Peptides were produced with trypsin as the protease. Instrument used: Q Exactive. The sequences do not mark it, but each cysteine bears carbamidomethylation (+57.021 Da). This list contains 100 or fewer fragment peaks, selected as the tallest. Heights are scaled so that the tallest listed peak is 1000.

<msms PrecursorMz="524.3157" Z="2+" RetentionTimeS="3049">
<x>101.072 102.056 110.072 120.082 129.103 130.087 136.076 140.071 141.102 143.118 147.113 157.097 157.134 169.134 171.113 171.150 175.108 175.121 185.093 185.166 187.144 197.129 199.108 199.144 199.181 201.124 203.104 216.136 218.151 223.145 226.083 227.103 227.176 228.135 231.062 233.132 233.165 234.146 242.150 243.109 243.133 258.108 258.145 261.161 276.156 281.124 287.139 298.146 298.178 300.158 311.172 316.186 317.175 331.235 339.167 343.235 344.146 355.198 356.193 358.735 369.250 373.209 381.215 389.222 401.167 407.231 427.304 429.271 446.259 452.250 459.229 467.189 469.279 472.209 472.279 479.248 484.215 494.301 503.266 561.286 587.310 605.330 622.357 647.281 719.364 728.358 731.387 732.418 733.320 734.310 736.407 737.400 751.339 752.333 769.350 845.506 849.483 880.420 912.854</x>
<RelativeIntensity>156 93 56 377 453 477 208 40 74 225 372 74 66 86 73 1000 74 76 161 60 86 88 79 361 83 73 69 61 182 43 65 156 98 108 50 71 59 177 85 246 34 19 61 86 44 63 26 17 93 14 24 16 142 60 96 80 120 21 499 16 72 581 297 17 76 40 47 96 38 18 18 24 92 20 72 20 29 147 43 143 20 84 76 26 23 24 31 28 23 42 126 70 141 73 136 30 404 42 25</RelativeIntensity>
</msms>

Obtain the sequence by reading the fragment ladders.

Charge 2+ and m/z 524.3157 put the neutral mass of the precursor at 1046.617 Da.

y series, C-terminal residue first, counted from water plus a proton (19.018):
y1 147.113: +128.095 = K
y2 234.146: +87.033 = S
y3 381.215: +147.069 = F
y4 494.301: +113.086 = L/I
y5 622.357: +128.056 = Q
y6 736.407: +114.050 = N
y7 849.483: +113.076 = L/I
End of the y ladder to MH+: 198.14 = a mass that would fit V + V

Together the steps give {198.14}LNQLFSK, with each open stretch written as its mass. Leu and Ile weigh the same, so both are written L.

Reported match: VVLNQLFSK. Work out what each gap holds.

198.14 = VV (calculated 198.137)
Its calculated mass is 1046.612 Da, and the precursor gives 1046.617.

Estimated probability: 0.99
Interpreted peaks:
* 171.15 = a(2)
* 356.19 = internal LNQ
* 130.09 = y(1)-NH3
* 129.10 = y(1)-H2O
* 849.48 = y(7)
* 120.08 = immonium F
* 147.11 = y(1)
* 199.14 = b(2)
* 381.22 = y(3)
* 234.15 = y(2)
* 101.07 = immonium Q
* 494.30 = y(4)
* 736.41 = y(6)
* 469.28 = internal LNQL
* 605.33 = y(5)-NH3
* 622.36 = y(5)
* 216.14 = y(2)-H2O
* 503.27 = internal NQLF
* 389.22 = internal QLF